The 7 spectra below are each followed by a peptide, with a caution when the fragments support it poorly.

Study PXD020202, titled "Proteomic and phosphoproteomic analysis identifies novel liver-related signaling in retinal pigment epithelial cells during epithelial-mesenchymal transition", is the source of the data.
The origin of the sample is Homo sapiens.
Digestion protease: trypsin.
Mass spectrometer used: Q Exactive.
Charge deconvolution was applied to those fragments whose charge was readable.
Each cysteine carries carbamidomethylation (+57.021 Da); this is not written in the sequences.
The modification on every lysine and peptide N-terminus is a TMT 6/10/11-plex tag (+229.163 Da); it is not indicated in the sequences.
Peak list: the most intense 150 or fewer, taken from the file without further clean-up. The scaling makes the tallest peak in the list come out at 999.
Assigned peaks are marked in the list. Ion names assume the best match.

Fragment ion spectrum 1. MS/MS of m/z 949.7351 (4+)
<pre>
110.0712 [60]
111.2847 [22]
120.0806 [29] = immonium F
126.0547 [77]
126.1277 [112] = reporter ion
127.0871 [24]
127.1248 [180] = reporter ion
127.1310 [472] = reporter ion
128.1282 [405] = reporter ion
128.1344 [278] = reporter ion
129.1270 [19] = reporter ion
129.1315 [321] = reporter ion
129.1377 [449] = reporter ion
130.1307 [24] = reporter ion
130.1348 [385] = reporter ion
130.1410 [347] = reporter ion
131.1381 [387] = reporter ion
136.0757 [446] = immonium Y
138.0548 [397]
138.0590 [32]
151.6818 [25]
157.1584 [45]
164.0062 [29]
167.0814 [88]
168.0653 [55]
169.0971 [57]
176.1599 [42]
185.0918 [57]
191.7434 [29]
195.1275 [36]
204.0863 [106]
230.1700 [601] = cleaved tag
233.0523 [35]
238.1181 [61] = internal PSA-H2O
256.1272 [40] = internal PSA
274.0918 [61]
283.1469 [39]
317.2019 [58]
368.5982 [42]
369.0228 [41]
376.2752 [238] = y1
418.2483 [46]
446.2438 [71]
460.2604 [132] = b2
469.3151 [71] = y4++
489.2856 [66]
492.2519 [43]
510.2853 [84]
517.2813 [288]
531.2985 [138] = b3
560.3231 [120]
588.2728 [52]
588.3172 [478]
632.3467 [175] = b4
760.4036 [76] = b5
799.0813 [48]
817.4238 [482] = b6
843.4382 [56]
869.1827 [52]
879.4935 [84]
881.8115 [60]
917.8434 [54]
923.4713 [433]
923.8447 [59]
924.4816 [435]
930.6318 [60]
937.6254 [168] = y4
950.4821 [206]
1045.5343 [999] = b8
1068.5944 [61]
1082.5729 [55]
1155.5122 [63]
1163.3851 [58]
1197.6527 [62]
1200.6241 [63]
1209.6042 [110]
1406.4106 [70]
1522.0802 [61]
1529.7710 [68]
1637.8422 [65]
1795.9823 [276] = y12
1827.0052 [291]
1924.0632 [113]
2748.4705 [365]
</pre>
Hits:
#1 TEATQGLDYVPSAGTIS(ph)PTSSLEEDKGFK (low)
#2 TEATQGLDYVPSAGT(ph)ISPTSSLEEDKGFK (very low)
#3 TEATQGLDY(ph)VPSAGTISPTSSLEEDKGFK (very low)
#4 TEATQGLDYVPS(ph)AGTISPTSSLEEDKGFK (very low)
The fragments leave the site open.

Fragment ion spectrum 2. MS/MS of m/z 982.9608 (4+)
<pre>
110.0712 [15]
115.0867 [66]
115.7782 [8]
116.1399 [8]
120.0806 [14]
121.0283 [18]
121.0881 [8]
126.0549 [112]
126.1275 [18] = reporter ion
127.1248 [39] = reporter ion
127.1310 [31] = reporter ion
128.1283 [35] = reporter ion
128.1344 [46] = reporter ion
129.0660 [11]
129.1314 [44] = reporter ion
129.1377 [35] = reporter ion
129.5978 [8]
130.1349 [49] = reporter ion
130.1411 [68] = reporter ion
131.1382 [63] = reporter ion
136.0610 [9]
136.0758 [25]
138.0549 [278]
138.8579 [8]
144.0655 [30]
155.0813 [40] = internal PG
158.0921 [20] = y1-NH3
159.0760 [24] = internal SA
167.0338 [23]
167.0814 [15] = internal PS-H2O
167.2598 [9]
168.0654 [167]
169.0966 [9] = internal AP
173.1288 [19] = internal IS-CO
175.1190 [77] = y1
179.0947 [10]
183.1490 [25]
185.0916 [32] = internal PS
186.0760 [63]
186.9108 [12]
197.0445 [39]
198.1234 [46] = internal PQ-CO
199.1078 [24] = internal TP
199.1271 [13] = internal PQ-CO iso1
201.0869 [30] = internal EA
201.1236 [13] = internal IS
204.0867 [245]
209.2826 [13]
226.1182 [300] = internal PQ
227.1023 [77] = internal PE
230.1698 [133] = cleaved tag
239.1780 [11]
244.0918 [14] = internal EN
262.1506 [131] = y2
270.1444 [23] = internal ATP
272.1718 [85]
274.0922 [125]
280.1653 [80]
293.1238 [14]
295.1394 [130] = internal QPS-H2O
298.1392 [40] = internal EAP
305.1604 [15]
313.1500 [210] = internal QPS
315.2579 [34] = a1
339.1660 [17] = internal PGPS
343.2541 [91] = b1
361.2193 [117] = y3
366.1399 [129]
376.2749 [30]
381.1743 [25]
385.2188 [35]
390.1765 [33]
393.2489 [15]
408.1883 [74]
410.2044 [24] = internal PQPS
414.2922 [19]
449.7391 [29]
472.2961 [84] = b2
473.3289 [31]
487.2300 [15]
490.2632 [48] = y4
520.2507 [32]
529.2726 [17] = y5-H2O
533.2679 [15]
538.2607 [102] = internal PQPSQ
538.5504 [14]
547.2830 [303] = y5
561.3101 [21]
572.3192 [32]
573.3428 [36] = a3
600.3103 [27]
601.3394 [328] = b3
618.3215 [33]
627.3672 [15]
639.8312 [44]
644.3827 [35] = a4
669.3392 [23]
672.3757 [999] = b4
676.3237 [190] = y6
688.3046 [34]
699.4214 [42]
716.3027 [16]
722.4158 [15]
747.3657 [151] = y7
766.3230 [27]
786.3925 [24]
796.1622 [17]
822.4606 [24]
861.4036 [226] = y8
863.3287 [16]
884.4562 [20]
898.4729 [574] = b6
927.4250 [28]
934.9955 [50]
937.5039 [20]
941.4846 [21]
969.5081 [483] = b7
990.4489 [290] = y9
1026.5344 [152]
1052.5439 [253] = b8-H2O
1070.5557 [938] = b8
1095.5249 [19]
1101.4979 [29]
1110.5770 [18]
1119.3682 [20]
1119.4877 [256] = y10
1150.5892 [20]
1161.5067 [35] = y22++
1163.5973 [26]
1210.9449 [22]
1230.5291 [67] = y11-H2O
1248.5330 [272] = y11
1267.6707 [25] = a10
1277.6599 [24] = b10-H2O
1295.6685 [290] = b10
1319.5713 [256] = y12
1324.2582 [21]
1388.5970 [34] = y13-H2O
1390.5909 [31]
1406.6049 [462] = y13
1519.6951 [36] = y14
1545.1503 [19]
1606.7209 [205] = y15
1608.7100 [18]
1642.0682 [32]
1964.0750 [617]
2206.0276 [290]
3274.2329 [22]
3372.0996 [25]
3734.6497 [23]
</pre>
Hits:
#1 IEEAPEATPQPSQPGPSS(ph)PISLSAEEENAEGEVSR (medium)
#2 IEEAPEATPQPSQPGPS(ph)SPISLSAEEENAEGEVSR (very low)
#3 IEEAPEATPQPS(ph)QPGPSSPISLSAEEENAEGEVSR (very low)
The fragments leave the site open.

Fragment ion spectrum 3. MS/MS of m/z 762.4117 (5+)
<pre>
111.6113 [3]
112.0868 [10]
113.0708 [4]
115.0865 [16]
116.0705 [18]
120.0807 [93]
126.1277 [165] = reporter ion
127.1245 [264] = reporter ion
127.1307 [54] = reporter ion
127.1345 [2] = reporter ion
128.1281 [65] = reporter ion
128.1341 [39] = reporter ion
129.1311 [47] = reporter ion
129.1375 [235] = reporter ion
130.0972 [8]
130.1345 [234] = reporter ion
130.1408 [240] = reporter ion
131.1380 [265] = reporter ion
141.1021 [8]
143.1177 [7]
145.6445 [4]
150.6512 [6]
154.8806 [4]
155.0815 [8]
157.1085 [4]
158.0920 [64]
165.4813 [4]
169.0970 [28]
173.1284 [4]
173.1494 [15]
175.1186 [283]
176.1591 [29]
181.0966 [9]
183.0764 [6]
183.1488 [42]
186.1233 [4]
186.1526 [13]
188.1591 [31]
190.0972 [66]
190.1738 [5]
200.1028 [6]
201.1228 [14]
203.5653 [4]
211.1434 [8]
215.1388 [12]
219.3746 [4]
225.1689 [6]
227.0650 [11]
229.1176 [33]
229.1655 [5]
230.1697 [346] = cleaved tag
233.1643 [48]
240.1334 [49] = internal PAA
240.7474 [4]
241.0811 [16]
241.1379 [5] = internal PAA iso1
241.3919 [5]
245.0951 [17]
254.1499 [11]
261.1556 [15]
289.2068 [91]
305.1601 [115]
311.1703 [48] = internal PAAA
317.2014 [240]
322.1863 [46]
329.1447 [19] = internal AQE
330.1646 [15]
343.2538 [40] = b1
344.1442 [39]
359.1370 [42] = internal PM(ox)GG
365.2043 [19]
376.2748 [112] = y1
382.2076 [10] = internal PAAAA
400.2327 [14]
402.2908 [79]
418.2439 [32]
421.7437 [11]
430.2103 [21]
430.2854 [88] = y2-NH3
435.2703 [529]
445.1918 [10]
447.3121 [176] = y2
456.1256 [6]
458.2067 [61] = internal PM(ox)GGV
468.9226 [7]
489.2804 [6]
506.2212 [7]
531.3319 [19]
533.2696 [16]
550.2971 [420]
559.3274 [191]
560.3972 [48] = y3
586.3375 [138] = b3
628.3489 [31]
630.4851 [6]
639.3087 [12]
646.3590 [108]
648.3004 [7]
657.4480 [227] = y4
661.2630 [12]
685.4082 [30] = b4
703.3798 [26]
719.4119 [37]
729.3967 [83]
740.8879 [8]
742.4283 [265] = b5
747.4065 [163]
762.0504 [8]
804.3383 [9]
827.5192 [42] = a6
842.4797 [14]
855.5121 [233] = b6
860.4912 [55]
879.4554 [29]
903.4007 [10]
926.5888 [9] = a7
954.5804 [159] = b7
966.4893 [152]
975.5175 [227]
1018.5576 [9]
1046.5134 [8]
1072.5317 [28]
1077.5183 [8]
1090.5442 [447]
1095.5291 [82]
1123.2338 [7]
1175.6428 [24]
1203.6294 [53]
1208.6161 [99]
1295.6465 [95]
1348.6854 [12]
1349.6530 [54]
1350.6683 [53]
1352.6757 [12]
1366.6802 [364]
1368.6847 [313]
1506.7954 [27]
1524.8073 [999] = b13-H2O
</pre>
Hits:
#1 IQDVGLVPM(ox)GGVMSGAVPAAAAQEAVEEDIPIAK (medium)
#2 IQDVGLVPMGGVM(ox)SGAVPAAAAQEAVEEDIPIAK (very low)
The fragments leave the site open.

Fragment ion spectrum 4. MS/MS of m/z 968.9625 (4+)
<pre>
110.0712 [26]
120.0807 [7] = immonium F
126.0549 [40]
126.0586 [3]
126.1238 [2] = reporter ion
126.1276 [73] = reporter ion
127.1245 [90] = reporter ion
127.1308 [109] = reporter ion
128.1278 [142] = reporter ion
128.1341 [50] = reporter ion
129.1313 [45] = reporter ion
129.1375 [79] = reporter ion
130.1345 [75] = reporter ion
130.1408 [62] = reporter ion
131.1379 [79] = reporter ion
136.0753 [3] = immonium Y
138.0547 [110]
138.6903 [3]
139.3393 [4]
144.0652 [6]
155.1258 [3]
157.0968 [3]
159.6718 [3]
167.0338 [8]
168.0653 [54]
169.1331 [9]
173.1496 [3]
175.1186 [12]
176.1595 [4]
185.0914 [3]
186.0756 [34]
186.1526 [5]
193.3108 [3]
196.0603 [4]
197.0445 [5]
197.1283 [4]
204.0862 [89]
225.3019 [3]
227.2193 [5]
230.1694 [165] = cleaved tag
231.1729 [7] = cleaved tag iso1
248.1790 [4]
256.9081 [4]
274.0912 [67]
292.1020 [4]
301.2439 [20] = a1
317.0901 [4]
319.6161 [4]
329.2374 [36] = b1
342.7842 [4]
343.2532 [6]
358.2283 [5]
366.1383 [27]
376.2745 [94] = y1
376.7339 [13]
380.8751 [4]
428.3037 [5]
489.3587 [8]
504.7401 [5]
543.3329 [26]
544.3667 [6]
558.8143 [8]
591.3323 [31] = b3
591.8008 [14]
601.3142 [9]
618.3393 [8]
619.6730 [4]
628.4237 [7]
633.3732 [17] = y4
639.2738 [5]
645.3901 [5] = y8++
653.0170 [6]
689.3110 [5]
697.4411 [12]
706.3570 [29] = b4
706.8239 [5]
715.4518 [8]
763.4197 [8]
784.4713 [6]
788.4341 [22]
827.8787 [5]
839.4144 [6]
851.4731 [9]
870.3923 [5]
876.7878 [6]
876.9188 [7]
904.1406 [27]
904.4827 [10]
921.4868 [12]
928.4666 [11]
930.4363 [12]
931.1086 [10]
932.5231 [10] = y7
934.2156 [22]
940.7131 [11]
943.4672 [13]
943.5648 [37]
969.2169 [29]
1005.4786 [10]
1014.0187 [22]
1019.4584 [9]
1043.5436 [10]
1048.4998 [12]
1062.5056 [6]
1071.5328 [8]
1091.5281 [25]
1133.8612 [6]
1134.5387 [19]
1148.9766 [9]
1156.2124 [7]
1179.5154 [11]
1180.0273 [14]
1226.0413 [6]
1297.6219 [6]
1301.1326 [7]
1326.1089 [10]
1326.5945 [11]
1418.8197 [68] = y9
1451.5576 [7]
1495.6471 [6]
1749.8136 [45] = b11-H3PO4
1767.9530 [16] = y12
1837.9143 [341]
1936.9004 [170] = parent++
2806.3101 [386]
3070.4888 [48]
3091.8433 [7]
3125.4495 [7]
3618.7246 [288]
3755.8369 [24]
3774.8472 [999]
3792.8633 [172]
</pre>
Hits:
#1 VFDDES(ph)DEKEDEEYADEKGLEAADK (fairly high)

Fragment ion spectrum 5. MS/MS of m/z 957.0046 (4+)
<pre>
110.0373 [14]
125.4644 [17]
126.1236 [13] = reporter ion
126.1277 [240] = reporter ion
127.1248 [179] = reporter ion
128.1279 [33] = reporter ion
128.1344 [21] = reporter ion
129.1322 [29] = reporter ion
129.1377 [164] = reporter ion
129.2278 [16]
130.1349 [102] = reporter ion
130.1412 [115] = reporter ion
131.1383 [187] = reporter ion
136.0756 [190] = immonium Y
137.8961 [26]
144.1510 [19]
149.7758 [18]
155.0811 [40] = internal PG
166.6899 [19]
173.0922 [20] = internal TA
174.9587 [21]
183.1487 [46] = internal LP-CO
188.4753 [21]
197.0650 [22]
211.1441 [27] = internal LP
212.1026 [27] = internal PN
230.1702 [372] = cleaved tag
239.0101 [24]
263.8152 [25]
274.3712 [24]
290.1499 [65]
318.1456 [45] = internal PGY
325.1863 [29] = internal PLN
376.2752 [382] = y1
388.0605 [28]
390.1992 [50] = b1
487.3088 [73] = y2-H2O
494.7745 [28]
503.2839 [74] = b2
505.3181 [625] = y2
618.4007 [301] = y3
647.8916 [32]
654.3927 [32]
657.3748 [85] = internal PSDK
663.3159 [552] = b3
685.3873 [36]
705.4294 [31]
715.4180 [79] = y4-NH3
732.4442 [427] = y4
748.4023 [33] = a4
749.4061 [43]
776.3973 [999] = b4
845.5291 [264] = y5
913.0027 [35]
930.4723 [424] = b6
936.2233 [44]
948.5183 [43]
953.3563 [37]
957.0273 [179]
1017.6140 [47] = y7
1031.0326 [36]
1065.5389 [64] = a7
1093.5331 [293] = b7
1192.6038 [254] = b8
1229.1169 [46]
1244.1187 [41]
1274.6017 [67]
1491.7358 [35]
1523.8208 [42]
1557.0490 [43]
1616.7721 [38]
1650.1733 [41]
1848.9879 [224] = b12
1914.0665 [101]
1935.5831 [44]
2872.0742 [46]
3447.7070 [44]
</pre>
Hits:
#1 CLCLPGYVPSDKPNYCTPLNTALNLEK (high)

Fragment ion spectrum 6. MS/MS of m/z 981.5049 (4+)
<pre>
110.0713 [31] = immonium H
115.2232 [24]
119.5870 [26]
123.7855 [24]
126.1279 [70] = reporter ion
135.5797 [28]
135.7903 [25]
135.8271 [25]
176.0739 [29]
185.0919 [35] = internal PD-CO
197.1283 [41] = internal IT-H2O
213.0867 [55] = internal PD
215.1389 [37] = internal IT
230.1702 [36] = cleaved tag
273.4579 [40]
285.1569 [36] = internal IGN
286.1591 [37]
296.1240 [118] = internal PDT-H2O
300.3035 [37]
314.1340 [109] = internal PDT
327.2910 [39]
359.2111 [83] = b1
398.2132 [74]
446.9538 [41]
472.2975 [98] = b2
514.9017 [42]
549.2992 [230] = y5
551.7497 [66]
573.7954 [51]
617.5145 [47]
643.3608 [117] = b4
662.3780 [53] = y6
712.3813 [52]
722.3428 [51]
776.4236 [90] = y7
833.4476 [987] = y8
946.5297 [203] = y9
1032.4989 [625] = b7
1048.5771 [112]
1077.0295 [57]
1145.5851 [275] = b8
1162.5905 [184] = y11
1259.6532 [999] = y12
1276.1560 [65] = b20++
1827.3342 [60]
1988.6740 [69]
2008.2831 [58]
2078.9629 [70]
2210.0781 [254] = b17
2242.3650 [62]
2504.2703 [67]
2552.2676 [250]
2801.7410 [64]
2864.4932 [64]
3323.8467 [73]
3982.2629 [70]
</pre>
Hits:
#1 EIGNCTQITNLDLQHNELLDLPDTIGNLSSLSR (fairly high)

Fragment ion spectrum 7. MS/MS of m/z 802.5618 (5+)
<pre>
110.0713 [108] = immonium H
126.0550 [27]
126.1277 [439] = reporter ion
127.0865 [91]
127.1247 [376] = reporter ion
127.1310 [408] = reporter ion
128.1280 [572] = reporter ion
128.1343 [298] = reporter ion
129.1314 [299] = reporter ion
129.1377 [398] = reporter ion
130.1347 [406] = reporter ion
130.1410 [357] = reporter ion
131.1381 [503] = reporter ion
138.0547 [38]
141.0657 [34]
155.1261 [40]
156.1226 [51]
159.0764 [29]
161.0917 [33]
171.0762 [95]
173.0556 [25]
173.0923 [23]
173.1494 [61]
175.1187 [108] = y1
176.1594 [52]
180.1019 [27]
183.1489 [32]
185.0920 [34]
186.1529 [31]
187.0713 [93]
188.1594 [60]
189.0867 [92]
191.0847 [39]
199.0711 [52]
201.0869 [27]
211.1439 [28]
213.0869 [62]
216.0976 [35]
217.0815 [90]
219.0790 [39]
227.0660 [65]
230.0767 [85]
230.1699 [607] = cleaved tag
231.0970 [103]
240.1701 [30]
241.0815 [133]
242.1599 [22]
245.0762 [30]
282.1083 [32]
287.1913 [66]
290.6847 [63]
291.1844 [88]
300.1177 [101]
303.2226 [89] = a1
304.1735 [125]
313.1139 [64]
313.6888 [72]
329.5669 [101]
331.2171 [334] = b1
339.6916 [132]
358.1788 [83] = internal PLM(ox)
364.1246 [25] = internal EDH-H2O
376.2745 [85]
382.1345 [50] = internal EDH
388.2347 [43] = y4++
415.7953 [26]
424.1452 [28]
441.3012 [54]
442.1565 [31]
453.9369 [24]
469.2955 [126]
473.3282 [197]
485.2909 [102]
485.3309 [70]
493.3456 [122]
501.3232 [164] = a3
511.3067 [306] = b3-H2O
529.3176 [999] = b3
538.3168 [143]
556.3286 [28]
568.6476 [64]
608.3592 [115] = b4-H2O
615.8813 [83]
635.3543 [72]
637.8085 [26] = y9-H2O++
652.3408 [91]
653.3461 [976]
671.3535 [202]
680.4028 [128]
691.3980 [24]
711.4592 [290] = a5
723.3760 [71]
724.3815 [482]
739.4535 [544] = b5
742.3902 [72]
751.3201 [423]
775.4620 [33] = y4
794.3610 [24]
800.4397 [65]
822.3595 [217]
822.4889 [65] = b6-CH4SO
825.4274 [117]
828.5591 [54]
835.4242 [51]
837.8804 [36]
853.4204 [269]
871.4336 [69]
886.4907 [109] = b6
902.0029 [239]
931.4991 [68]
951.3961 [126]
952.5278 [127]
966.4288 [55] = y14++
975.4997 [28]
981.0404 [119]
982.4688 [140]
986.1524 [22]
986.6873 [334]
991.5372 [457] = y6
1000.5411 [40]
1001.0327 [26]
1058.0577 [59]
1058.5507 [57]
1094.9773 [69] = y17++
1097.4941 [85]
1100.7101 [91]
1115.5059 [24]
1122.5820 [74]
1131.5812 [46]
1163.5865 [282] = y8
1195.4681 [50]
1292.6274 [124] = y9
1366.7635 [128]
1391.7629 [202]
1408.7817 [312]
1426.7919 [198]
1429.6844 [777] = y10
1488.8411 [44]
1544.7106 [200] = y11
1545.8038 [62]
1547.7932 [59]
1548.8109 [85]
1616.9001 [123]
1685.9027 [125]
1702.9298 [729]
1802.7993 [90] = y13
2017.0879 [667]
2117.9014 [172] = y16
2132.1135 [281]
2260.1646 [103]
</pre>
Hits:
#1 TPTPLM(ox)ANDSTETSEAGEEEEDHEGDSENKER (fairly high)